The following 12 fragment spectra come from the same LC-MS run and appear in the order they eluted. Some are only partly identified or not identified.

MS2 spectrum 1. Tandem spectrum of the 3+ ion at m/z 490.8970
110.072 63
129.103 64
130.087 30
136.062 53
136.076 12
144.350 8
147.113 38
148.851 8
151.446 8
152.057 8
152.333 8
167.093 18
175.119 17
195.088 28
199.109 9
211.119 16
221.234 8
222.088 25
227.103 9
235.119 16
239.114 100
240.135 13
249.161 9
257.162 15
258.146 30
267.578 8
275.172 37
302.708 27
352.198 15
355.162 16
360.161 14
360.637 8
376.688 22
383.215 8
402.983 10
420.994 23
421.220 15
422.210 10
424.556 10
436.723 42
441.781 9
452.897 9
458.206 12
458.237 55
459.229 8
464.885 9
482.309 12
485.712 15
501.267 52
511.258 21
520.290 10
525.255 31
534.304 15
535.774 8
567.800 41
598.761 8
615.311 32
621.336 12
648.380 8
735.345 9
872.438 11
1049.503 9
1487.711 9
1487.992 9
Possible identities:
- THLS[Phospho]LSHNPEQK 90%
- THLSLS[Phospho]HNPEQK 10%
The site of the modification is ambiguous.
Order not fixed by the main ion series: T1-H2, S4-S6, P9-E10
Interpreted peaks under the best match:
* 147.113 = y1
* 275.172 = y2
* 501.267 = y4
* 615.311 = y5
* 376.688 = y6++
* 239.114 = b2
* 352.198 = b3
* 360.161 = b6++
* 485.712 = b8++
* 598.761 = b10++
* 129.103 = y1-H2O
* 130.087 = y1-NH3
* 257.162 = y2-H2O
* 258.146 = y2-NH3
* 735.345 = y6-NH3
* 511.258 = y9-H3PO4++
* 567.800 = y10-H3PO4++
* 421.220 = b4-H3PO4
* 534.304 = b5-H3PO4
* 621.336 = b6-H3PO4
* 872.438 = b8-H3PO4
* 436.723 = b8-H3PO4++
* 211.119 = a2
* 458.237 = parent-H3PO4+++
* 199.109 = PE-CO internal
* 227.103 = PE internal
* 355.162 = PEQ internal
* 110.072 = imm(H)

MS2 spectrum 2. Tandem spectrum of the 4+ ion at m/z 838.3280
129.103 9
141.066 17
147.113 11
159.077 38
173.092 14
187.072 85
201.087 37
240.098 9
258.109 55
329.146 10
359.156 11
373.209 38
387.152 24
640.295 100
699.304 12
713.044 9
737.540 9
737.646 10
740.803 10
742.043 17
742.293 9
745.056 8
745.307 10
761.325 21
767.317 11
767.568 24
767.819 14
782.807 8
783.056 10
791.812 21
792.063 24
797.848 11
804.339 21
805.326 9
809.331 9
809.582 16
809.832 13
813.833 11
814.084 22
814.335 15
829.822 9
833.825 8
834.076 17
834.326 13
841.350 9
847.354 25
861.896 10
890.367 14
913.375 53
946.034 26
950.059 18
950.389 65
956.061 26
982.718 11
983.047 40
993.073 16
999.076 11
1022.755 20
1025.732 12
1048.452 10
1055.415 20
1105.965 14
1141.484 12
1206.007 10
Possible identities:
- GEAEQS[Phospho]EEEADEEDKAEDAREEEYEPEK 99%
Order not fixed by the main ion series: G1-E2, E12-D14, A16-D18, A19-E25, P26-E27
Interpreted peaks:
* 147.113 = y1
* 373.209 = y3
* 640.295 = y10++
* 797.848 = y13++
* 861.896 = y14++
* 1048.452 = y17++
* 699.304 = y17+++
* 1105.965 = y18++
* 737.646 = y18+++
* 1141.484 = y19++
* 761.325 = y19+++
* 1206.007 = y20++
* 804.339 = y20+++
* 847.354 = y21+++
* 890.367 = y22+++
* 946.034 = y23+++
* 1055.415 = y26+++
* 791.812 = y26++++
* 187.072 = b2
* 258.109 = b3
* 387.152 = b4
* 129.103 = y1-H2O
* 240.098 = b3-H2O
* 829.822 = b15-H3PO4++
* 159.077 = a2
* 359.156 = a4
* 813.833 = parent-H3PO4++++
* 833.825 = parent-H2O++++
* 834.076 = parent-NH3++++
* 173.092 = EA-CO internal
* 201.087 = EA internal
* 329.146 = AEQ internal
* 792.063 = y26++++ 13C
* 814.084 = parent-H3PO4++++ 13C
* 814.335 = parent-H3PO4++++ 13C2
* 834.326 = parent-NH3++++ 13C

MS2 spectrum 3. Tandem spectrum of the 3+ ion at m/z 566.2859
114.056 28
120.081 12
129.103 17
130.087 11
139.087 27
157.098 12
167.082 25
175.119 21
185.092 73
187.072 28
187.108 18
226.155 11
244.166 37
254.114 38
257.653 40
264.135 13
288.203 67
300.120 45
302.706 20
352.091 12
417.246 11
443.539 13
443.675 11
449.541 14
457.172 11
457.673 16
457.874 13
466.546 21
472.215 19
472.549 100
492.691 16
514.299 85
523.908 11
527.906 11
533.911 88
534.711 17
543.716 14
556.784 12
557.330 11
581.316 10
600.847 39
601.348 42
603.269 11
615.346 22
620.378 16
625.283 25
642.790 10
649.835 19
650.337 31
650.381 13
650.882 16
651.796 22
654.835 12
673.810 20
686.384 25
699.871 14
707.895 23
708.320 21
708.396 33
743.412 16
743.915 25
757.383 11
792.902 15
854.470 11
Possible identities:
- [Acetyl]-AADVSVTHRPPLS[Phospho]PK 99%
Order not fixed by the main ion series: S5-V6, T7-S13, P14-K15
Interpreted peaks:
* 244.166 = y2
* 556.784 = y9++
* 649.835 = y11++
* 114.056 = b1
* 185.092 = b2
* 300.120 = b3
* 129.103 = y1-H2O
* 130.087 = y1-NH3
* 226.155 = y2-H2O
* 254.114 = y4-NH3++
* 620.378 = y6-H3PO4
* 557.330 = y10-H3PO4++
* 600.847 = y11-H3PO4++
* 650.381 = y12-H3PO4++
* 707.895 = y13-H3PO4++
* 743.412 = y14-H3PO4++
* 167.082 = b2-H2O
* 157.098 = a2
* 601.348 = y11-H3PO4++ 13C
* 650.882 = y12-H3PO4++ 13C
* 708.396 = y13-H3PO4++ 13C
* 743.915 = y14-H3PO4++ 13C

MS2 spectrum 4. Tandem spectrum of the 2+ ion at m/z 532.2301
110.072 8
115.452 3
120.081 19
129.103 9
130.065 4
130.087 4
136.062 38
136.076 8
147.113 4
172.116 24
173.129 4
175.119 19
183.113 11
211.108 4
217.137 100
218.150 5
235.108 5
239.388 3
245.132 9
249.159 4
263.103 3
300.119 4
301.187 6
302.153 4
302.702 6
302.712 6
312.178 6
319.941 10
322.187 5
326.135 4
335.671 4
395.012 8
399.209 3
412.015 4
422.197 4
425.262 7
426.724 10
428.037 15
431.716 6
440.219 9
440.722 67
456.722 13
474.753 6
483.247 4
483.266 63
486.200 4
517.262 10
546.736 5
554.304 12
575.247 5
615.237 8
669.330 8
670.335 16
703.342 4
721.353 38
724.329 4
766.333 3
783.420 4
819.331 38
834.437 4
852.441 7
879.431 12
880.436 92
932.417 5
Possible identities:
- MIGFSET[Phospho]AK 60%
- MIGFS[Phospho]ETAK 40%
The site of the modification is ambiguous.
Interpreted peaks under the best match:
* 147.113 = y1
* 218.150 = y2
* 615.237 = y5
* 819.331 = y7
* 932.417 = y8
* 245.132 = b2
* 302.153 = b3
* 129.103 = y1-H2O
* 130.087 = y1-NH3
* 301.187 = y3-H3PO4
* 517.262 = y5-H3PO4
* 721.353 = y7-H3PO4
* 834.437 = y8-H3PO4
* 217.137 = a2
* 483.247 = parent-H3PO4++
* 120.081 = imm(F)

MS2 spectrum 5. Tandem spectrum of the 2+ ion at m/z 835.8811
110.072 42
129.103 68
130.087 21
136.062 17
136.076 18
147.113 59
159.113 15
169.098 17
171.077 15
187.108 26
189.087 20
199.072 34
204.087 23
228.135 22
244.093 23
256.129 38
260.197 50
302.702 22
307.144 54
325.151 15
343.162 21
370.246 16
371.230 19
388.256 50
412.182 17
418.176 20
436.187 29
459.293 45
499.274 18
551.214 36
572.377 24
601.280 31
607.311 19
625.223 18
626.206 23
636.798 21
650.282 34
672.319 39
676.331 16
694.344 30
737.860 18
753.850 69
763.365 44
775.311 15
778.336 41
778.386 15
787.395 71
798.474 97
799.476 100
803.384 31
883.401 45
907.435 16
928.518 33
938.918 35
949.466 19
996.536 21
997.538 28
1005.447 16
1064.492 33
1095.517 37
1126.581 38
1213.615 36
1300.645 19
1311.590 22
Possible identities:
- VSSSSES[Phospho]EPELAQLK 90%
- VSSSS[Phospho]ESEPELAQLK 5%
The site of the modification is ambiguous.
Order not fixed by the main ion series: V1-S2, S3-E8, P9-E10
Interpreted peaks under the best match:
* 147.113 = y1
* 260.197 = y2
* 388.256 = y3
* 459.293 = y4
* 572.377 = y5
* 798.474 = y7
* 187.108 = b2
* 129.103 = y1-H2O
* 130.087 = y1-NH3
* 370.246 = y3-H2O
* 371.230 = y3-NH3
* 996.536 = y9-H3PO4
* 169.098 = b2-H2O
* 256.129 = b3-H2O
* 343.162 = b4-H2O
* 775.311 = b8-H3PO4
* 159.113 = a2
* 799.476 = y7 13C

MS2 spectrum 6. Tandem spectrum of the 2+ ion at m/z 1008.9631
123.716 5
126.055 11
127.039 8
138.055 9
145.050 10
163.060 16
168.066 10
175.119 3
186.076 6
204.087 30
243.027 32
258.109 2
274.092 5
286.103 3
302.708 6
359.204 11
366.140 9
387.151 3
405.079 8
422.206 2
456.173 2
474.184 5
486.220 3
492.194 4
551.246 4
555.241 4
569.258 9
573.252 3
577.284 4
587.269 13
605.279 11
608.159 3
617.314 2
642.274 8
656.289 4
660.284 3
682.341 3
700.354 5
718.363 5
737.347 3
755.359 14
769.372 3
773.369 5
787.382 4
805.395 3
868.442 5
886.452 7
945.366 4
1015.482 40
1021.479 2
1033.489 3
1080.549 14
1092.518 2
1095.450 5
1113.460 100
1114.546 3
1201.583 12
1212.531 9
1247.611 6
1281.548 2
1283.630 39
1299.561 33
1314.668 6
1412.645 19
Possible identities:
- TSSESIISVPASSTSGS[Phospho]PSR 55%
- TSSESIISVPASSTS[Phospho]GSPSR 15%
- TSSESIISVPASS[Phospho]TSGSPSR 10%
- TSSESIISVPASST[Phospho]SGSPSR 5%
The site of the modification is ambiguous.
Interpreted peaks under the best match:
* 175.119 = y1
* 359.204 = y3
* 945.366 = y9
* 1113.460 = y11
* 1212.531 = y12
* 1299.561 = y13
* 1412.645 = y14
* 492.194 = b5
* 605.279 = b6
* 718.363 = b7
* 805.395 = b8
* 1015.482 = y11-H3PO4
* 1095.450 = y11-H2O
* 1114.546 = y12-H3PO4
* 1201.583 = y13-H3PO4
* 1281.548 = y13-H2O
* 1314.668 = y14-H3PO4
* 258.109 = b3-H2O
* 387.151 = b4-H2O
* 474.184 = b5-H2O
* 587.269 = b6-H2O
* 700.354 = b7-H2O
* 787.382 = b8-H2O
* 886.452 = b9-H2O
* 577.284 = a6

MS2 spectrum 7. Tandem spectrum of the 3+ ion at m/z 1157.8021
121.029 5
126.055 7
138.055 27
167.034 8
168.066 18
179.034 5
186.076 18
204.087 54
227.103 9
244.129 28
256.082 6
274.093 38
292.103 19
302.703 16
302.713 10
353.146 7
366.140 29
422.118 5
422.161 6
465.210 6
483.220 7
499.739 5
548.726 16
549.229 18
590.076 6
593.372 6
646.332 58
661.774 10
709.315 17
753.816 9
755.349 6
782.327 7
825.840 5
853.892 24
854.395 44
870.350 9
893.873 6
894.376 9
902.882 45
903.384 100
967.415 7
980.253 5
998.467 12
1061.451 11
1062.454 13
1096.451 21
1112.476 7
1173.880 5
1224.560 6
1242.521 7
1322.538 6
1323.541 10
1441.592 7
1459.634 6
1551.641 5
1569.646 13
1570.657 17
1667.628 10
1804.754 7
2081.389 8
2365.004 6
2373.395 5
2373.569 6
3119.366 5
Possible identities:
- LEEGVAS[Phospho]DEEAEEAQPGSGPSPEPEGS[Phospho]PPAHPQ 90%
Order not fixed by the main ion series: L1-Q15, P16-G17, P20-S21, P22-E23, P24-E25, G26-S27, P28-H31, P32-Q33
Interpreted peaks:
* 244.129 = y2
* 646.332 = y6
* 870.350 = y8
* 1096.451 = y10
* 548.726 = y10++
* 1322.538 = y12
* 661.774 = y12++
* 753.816 = y14++
* 782.327 = y15++
* 825.840 = y16++
* 1804.754 = y18
* 902.882 = y18++
* 1667.628 = b15
* 227.103 = y2-NH3
* 998.467 = y10-H3PO4
* 499.739 = y10-H3PO4++
* 1224.560 = y12-H3PO4
* 853.892 = y18-H3PO4++
* 893.873 = y18-H2O++
* 1112.476 = b11-H3PO4
* 1441.592 = b14-H3PO4
* 1569.646 = b15-H3PO4
* 483.220 = PGSGPS internal
* 549.229 = y10++ 13C
* 854.395 = y18-H3PO4++ 13C
* 894.376 = y18-H2O++ 13C
* 1570.657 = b15-H3PO4 13C

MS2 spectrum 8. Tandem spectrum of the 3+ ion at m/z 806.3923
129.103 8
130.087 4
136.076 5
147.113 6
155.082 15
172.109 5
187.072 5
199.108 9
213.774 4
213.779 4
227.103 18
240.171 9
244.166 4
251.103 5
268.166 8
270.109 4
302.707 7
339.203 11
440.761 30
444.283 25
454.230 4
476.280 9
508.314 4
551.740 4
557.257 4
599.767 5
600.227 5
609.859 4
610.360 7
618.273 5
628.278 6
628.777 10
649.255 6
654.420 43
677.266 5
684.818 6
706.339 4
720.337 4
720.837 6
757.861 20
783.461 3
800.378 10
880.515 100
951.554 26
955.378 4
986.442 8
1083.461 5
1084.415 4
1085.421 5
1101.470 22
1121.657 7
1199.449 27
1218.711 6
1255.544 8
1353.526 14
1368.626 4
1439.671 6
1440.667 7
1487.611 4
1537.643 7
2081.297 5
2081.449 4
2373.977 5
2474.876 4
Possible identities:
- KGSSEES[Phospho]LGEDPGLAPEPLPTVK 95%
Order not fixed by the main ion series: K1-E6, S7-G9, P18-L19, P20-V22
Interpreted peaks:
* 147.113 = y1
* 444.283 = y4
* 654.420 = y6
* 783.461 = y7
* 880.515 = y8
* 440.761 = y8++
* 951.554 = y9
* 476.280 = y9++
* 1121.657 = y11
* 1218.711 = y12
* 609.859 = y12++
* 618.273 = b6
* 955.378 = b9
* 1084.415 = b10
* 1199.449 = b11
* 600.227 = b11++
* 1353.526 = b13
* 677.266 = b13++
* 1537.643 = b15
* 129.103 = y1-H2O
* 130.087 = y1-NH3
* 986.442 = b10-H3PO4
* 1101.470 = b11-H3PO4
* 599.767 = b12-H3PO4++
* 1255.544 = b13-H3PO4
* 628.278 = b13-H3PO4++
* 1368.626 = b14-H3PO4
* 684.818 = b14-H3PO4++
* 1439.671 = b15-H3PO4
* 720.337 = b15-H3PO4++
* 800.378 = parent-H2O+++
* 155.082 = PG internal
* 187.072 = GE internal
* 199.108 = PT internal
* 227.103 = PE internal
* 268.166 = PGL internal
* 270.109 = DPG internal
* 339.203 = PGLA internal
* 508.314 = PLPTV internal
* 720.837 = b15-H3PO4++ 13C
* 1085.421 = b10 13C
* 1440.667 = b15-H3PO4 13C

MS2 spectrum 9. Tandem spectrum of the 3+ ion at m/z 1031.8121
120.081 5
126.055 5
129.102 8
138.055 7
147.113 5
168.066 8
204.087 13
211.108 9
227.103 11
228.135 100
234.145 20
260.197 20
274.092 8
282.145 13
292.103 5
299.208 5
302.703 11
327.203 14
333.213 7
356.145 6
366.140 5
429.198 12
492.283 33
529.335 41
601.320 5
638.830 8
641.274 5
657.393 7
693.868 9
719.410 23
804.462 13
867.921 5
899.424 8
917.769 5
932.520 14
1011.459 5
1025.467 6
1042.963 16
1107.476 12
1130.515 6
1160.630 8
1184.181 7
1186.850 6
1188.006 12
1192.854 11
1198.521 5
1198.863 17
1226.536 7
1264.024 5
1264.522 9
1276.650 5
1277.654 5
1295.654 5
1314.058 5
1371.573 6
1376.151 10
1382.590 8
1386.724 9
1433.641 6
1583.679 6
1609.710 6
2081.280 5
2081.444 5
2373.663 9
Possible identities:
- VQPPSPLPSSM[Oxidation]DSNSS[Phospho]PEEVQFQPVVSK 40%
- VQPPSPLPSSM[Oxidation]DSNS[Phospho]SPEEVQFQPVVSK 15%
- VQPPSPLPSSM[Oxidation]DS[Phospho]NSSPEEVQFQPVVSK 15%
- VQPPSPLPSS[Phospho]M[Oxidation]DSNSSPEEVQFQPVVSK 10%
The site of the modification is ambiguous.
Interpreted peaks under the best match:
* 147.113 = y1
* 234.145 = y2
* 333.213 = y3
* 529.335 = y5
* 657.393 = y6
* 804.462 = y7
* 932.520 = y8
* 1160.630 = y10
* 1386.724 = y12
* 693.868 = y12++
* 1188.006 = y21++
* 1433.641 = y26++
* 228.135 = b2
* 719.410 = b7
* 129.102 = y1-H2O
* 211.108 = b2-NH3
* 1609.710 = b16-H3PO4
* 227.103 = PE internal
* 282.145 = PPS internal
* 356.145 = PEE internal
* 492.283 = PPSPL internal
* 120.081 = imm(F)

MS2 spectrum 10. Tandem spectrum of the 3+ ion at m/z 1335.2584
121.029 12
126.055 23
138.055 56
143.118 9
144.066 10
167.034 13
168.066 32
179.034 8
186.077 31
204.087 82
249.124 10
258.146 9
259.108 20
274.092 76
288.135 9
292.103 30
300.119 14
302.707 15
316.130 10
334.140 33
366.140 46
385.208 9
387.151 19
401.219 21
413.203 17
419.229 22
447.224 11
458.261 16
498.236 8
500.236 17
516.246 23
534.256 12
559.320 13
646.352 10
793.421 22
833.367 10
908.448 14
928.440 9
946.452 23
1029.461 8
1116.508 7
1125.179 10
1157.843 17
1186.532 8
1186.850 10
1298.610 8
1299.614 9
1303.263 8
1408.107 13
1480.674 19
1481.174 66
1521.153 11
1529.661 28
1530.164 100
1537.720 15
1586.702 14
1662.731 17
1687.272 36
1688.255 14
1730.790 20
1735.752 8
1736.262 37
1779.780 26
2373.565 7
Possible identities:
- EFGISPSDIPFSQGSGSRPDLS[Phospho]PSYEYDDFSPSVTR 55%
- EFGISPSDIPFS[Phospho]QGSGSRPDLSPSYEYDDFSPSVTR 15%
- EFGISPSDIPFSQGS[Phospho]GSRPDLSPSYEYDDFSPSVTR 10%
- EFGISPSDIPFSQGSGS[Phospho]RPDLSPSYEYDDFSPSVTR 10%
The site of the modification is ambiguous.
Interpreted peaks under the best match:
* 559.320 = y5
* 646.352 = y6
* 793.421 = y7
* 908.448 = y8
* 1186.532 = y10
* 1662.731 = y14
* 1529.661 = y27++
* 1735.752 = y31++
* 334.140 = b3
* 447.224 = b4
* 534.256 = b5
* 833.367 = b8
* 946.452 = b9
* 1480.674 = y27-H3PO4++
* 1521.153 = y27-NH3++
* 259.108 = b2-H2O
* 316.130 = b3-H2O
* 516.246 = b5-H2O
* 928.440 = b9-H2O
* 249.124 = a2
* 419.229 = a4
* 258.146 = GIS internal
* 300.119 = PSD internal
* 385.208 = ISPS internal
* 387.151 = SPSD internal
* 413.203 = PSDI internal
* 1481.174 = y27-H3PO4++ 13C

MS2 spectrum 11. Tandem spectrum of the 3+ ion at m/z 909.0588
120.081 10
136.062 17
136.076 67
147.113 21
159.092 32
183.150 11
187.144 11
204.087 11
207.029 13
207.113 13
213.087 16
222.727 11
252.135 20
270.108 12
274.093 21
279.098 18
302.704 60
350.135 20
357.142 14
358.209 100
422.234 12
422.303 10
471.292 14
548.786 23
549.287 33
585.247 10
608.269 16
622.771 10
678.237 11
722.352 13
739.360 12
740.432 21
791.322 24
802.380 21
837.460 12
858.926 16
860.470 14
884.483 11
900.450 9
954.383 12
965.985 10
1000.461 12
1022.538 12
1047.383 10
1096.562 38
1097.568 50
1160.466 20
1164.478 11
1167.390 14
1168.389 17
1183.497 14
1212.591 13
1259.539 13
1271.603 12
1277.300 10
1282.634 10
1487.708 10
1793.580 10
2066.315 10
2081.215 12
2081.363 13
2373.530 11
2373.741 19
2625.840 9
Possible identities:
- DSYS[Phospho]GDALYDLYADPDGSPATLPGGK 50%
- DS[Phospho]YSGDALYDLYADPDGSPATLPGGK 40%
The site of the modification is ambiguous.
Interpreted peaks under the best match:
* 147.113 = y1
* 358.209 = y4
* 471.292 = y5
* 740.432 = y8
* 884.483 = y10
* 1096.562 = y12
* 548.786 = y12++
* 1282.634 = y14
* 1167.390 = b10
* 678.237 = b7-H3PO4
* 791.322 = b8-H3PO4
* 954.383 = b9-H3PO4
* 270.108 = PDG internal
* 350.135 = YAD internal
* 357.142 = PDGS internal
* 136.076 = imm(Y)
* 1097.568 = y12 13C
* 1168.389 = b10 13C

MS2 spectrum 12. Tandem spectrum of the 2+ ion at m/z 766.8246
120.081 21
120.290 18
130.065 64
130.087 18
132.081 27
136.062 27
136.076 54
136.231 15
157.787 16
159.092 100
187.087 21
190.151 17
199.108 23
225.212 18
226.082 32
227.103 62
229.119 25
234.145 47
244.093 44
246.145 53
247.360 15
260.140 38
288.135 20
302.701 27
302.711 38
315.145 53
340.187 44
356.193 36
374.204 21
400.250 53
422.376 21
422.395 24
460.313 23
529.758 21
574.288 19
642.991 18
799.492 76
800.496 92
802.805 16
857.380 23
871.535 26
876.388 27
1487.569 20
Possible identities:
- ENFSGGTS[Phospho]LWQNI 55%
- ENFS[Phospho]GGTSLWQNI 20%
- ENFSGGT[Phospho]SLWQNI 10%
The site of the modification is ambiguous.
Interpreted peaks under the best match:
* 246.145 = y2
* 374.204 = y3
* 244.093 = b2
* 229.119 = y2-NH3
* 356.193 = y3-H2O
* 226.082 = b2-H2O
* 120.081 = imm(F)
* 159.092 = imm(W)

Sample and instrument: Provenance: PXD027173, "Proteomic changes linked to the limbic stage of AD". Organism(s): Homo sapiens. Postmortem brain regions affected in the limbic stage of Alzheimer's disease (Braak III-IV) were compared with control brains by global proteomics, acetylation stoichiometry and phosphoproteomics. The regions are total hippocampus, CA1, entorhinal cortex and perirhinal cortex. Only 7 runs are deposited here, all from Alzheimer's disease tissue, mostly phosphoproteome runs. The sample: material: brain tissue, hippocampal formation; clinical group: Alzheimer's disease (Braak stage III-IV); extract: Fe(III)-IMAC phosphopeptide enrichment. Protease used: trypsin. Instrument = Q Exactive HF; fragmentation = HCD.